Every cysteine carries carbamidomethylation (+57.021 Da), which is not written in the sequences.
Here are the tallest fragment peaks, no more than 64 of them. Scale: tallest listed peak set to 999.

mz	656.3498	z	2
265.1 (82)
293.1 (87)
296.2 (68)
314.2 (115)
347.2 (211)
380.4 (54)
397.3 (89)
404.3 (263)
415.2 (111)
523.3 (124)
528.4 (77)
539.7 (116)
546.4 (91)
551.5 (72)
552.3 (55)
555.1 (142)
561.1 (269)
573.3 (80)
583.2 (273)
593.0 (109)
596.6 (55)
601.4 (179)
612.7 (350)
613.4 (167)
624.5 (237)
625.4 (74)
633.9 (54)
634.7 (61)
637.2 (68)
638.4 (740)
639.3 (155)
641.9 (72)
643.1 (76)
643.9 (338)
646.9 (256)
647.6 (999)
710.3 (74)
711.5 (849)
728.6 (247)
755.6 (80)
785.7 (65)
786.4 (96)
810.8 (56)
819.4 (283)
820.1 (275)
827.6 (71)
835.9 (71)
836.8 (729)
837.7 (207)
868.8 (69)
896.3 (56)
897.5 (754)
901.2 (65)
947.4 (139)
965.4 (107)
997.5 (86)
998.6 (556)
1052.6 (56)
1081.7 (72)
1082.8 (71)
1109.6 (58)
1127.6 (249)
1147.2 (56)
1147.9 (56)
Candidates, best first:
* SPETWSTLGSIK[Label:13C(6)] (99%)
Mods: a heavy SILAC label on K12 | Elemental formula: C52[13C]6H92N14O20 | Precursor mass error: +2.8 ppm | Matched intensity: 43% | Source protein: Assembly chaperone of RPL4 (ACL4, Q03771) | Species: Saccharomyces cerevisiae | Residues the ladder does not order: L8-K12
Fragment assignments:
m/z 296.2: b3-18
m/z 314.2: b3
m/z 397.3: b4-18
m/z 415.2: b4
m/z 523.3: y5
m/z 573.3: a5
m/z 583.2: b5-18
m/z 601.4: b5
m/z 612.7: y11^2
m/z 624.5: y6
m/z 625.4: y6 iso1
m/z 647.6: p-18^2
m/z 711.5: y7
m/z 897.5: y8
m/z 998.6: y9
m/z 1109.6: y10-18
m/z 1127.6: y10

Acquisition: Sample: Saccharomyces cerevisiae. The sample: run type: fraction series; material: daughter cells; time: one synchronized cell cycle from virgin G1 cells; fraction: 10. The peptides result from digestion with trypsin. The instrument used was LTQ Orbitrap. Fragment tolerance: 0.5 m/z.